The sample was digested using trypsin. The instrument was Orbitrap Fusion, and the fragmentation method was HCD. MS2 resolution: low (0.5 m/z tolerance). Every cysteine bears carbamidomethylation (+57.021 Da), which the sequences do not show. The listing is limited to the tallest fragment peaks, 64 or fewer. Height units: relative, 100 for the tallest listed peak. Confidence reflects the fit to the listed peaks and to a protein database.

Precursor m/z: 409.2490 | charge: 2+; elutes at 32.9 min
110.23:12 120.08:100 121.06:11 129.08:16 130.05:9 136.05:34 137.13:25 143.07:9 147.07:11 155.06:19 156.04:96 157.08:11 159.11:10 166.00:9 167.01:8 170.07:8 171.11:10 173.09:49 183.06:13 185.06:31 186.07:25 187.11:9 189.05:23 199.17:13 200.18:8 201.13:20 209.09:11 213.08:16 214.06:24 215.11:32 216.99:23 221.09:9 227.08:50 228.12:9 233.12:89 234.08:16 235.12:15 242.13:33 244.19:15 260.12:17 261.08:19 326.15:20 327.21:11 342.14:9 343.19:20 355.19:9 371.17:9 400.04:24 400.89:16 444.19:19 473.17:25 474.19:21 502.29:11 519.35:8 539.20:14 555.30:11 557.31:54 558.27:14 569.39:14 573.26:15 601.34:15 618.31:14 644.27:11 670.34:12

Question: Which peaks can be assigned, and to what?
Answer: y1 (155.06), y2 (242.13), y3 (343.19), y4 (444.19), y5 (557.31), y6 (670.34), b2 (261.08), y3-NH3 (326.15), a2 (233.12)

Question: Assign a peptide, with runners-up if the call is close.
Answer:
  FILTTSK[Label:13C(6)15N(2)] (prob. 99%)

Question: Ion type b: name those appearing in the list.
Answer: b2.